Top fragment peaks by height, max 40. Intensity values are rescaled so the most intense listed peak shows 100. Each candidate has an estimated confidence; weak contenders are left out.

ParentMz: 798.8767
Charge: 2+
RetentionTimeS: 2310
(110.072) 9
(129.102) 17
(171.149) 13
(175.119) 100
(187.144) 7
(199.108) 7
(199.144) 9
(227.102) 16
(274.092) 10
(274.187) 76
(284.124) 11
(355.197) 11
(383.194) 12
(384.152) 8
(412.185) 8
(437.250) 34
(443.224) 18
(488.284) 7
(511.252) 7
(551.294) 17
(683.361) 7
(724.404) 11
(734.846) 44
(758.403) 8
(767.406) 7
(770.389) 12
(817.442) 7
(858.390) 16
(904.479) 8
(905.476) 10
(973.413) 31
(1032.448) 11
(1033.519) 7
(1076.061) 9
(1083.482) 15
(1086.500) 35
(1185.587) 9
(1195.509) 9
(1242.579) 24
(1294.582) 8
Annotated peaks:
175.119: y_1+ +R
274.187: y_2+ +V
437.250: y_3+ +Y
551.294: y_4+ +N
858.390: y_6+ +RC[+47.9847]
973.413: y_7+ +D
1086.500: y_8+ +I
1242.579: y_10+ +GV
734.846: y_12++ +PE
412.185: b_5+
511.252: b_6+ +V
199.108: int(PE-CO)
227.102: int(PE)
284.124: int(PEG)
383.194: int(PEGV)
Call: GAPEGVIDRC[+47.9847]NYVR (0.85)
PTMs: trioxidation on C10
Formula: C65H105N21O24S
Mass error: +1.7 ppm
Intensity explained: 64%
Observed mass: 1595.739 Da
Order not fixed by the main ion series: G1-A2, P3-E4, R9-C10

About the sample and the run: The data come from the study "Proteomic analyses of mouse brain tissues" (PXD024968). The sample was sourced from Mus musculus. The proteins had been digested by trypsin. Measured on Q Exactive HF (HCD).